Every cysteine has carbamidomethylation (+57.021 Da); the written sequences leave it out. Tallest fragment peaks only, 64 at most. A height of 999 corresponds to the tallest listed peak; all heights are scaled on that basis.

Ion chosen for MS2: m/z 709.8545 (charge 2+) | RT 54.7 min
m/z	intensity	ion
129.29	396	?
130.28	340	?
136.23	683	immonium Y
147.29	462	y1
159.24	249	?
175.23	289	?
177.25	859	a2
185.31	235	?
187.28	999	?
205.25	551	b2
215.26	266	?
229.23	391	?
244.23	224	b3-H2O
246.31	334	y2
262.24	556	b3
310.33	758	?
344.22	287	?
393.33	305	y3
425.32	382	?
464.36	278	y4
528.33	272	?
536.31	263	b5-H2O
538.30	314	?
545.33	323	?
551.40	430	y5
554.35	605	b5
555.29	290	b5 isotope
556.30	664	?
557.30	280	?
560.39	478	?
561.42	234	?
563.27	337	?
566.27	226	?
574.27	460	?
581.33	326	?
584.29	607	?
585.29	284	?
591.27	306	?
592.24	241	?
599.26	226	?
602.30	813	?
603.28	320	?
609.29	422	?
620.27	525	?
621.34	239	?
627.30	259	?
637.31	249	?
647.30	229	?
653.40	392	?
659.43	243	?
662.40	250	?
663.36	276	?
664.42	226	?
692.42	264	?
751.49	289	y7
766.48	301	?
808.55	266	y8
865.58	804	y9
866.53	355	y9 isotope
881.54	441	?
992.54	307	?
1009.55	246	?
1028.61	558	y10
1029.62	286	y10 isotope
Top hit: GFGEYGGSISAFVK, 99%
Modified residues: none
Chemical formula: C66H95N15O20
Theoretical neutral mass: 1417.6878 Da
Precursor error: +4.7 ppm
Share of listed intensity explained: 34%
Bonds covered: 11 of 13
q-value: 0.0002
Protein match: Phytoene synthase (Tb11.01.1660, Q383T9)
Residues: 42-55
Organism: Trypanosoma brucei
Order taken from the database: G1-F2, S8-I9

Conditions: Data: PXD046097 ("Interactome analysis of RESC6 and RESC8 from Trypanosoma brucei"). The sample under study is from Trypanosoma brucei. Recorded for this sample: strain: procyclic form 29-13; material: mitochondrial extract; extract: streptavidin pulldown of biotinylated proteins; genotype: RESC8-TurboID, RESC14 RNAi. The peptides result from digestion with trypsin. Tandem mass spectra were obtained on Orbitrap Fusion Lumos by means of HCD fragmentation. The fragment scans are low resolution (about ±0.5 m/z).